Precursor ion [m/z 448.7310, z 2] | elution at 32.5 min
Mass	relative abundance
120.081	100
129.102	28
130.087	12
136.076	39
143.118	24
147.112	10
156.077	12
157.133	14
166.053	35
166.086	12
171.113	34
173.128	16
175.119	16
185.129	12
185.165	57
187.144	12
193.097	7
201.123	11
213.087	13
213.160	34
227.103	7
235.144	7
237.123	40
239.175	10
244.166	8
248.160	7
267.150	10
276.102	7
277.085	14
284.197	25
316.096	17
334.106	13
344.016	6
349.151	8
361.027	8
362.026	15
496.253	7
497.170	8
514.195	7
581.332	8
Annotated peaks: 166.053: y1, 514.195: y4, 171.113: b2, 284.197: b3, 276.102: y2-H2O, 277.085: y2-NH3, 334.106: y3-NH3, 497.170: y4-NH3, 143.118: a2, 349.151: int YGQ, 136.076: Imm-Y
Hits:
#1 VALVYGQM(ox) (0.99)
Modified residues: oxidation on M8
Mass error: +0.1 ppm
Matched intensity: 29%
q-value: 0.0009
Protein match: ATP synthase F(1) complex catalytic subunit beta, mitochondrial (Atp5f1b, P56480)
Peptide ends: one end was not made by the enzyme
Order taken from the database: V1-A2, Y5-Q7

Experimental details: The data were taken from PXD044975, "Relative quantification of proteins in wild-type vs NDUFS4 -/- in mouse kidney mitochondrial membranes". In terms of species, the sample is from Mus musculus. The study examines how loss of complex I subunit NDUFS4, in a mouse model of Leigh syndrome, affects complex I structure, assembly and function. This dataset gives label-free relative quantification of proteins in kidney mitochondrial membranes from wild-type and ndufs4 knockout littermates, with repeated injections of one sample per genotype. Sample details: material: kidney mitochondrial membranes; genotype: wild type; health: healthy; time: age 4-5 weeks. The protease used was trypsin. Fragment spectra were generated by HCD and measured on Q Exactive HF.